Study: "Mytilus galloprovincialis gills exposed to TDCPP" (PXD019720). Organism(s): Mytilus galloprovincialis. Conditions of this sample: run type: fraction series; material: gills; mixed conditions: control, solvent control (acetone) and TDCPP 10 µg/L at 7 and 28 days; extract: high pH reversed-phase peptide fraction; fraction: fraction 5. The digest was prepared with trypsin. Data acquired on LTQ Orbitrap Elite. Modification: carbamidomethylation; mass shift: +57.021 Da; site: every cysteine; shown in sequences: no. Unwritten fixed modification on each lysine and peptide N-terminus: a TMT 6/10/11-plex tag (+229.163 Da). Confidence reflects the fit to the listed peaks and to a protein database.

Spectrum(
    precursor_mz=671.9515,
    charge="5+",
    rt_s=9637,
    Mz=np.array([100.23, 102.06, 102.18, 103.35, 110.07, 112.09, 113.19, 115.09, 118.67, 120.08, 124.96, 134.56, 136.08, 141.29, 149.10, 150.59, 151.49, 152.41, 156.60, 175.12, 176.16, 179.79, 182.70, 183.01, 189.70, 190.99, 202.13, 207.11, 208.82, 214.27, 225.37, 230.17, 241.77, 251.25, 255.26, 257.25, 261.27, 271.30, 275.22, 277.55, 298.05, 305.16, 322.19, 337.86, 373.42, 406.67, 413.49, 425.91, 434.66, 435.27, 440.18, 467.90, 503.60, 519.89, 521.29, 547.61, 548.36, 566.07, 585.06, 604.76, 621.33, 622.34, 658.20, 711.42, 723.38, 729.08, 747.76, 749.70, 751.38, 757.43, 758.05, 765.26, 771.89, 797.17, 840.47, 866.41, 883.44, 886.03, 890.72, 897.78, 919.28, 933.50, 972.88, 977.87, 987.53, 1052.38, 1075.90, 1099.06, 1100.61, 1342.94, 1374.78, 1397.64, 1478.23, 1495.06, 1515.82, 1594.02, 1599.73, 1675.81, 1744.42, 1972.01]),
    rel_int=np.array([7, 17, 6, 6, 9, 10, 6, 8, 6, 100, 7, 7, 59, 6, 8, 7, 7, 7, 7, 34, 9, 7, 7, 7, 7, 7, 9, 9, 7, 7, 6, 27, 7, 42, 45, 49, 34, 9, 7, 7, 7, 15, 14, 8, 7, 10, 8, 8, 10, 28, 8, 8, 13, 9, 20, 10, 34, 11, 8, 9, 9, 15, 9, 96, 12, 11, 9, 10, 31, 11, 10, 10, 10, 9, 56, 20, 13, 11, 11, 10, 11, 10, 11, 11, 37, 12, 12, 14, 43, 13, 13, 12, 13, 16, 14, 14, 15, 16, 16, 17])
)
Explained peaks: imm(E) 102.06, imm(R-17) 112.09, imm(F) 120.08, imm(Y) 136.08, y1 175.12, tag ion 230.17, y2-17 305.16, y2 322.19, y3 435.27, internal FEY 440.18, b3 521.29, y4 548.36, b4 622.34, y5 711.42, b5 751.38, y6 840.47, b6 866.41, y7 987.53, y8 1100.61
Best hit: SFGTEDRPTDRPVAPRDEIFEYIIFR (confidence 90%)
Formula: C149[13C]4H232N39[15N]O45; Monoisotopic mass: 3354.7200 Da; Precursor error: +0.3 ppm; Organism: Mytilus galloprovincialis; Observed mass: 3354.721 Da